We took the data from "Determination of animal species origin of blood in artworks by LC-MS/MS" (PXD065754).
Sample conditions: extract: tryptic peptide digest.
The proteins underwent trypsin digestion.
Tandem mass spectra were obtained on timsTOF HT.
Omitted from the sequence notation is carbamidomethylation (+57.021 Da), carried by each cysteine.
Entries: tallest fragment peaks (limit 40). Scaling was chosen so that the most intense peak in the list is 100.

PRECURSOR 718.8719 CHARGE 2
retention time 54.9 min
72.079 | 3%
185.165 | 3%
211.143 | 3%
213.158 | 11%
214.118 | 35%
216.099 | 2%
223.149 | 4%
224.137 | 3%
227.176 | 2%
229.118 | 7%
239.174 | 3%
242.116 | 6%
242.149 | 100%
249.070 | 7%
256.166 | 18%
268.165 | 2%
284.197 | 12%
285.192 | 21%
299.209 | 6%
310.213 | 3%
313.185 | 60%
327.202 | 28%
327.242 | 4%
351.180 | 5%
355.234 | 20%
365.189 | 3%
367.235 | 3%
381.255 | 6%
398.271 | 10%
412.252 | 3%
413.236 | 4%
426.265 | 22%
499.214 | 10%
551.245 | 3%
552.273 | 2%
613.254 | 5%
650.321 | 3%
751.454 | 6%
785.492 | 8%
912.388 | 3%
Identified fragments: 72.08: imm(V); 185.17: internal-LV-CO; 213.16: internal-LV; 214.12: internal-VN; 224.14: b3-H2O; 229.12: internal-VE; 242.15: b3; 249.07: y2; 256.17: internal-AAL; 284.20: internal-ALV; 285.19: a4; 313.19: b4; 327.20: internal-AAAL; 355.23: internal-AALV; 365.19: internal-NHI; 398.27: a5; 413.24: internal-ALVE; 426.27: b5; 499.21: y4; 613.25: y5; 912.39: y8
Leading candidate: VAAALVEAVNHIDD
Conf.: 99%
PTMs: none; Precursor mass error: -1.0 ppm; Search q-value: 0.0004; Neutral mass: 1435.729 Da; Specificity: one end was not made by the enzyme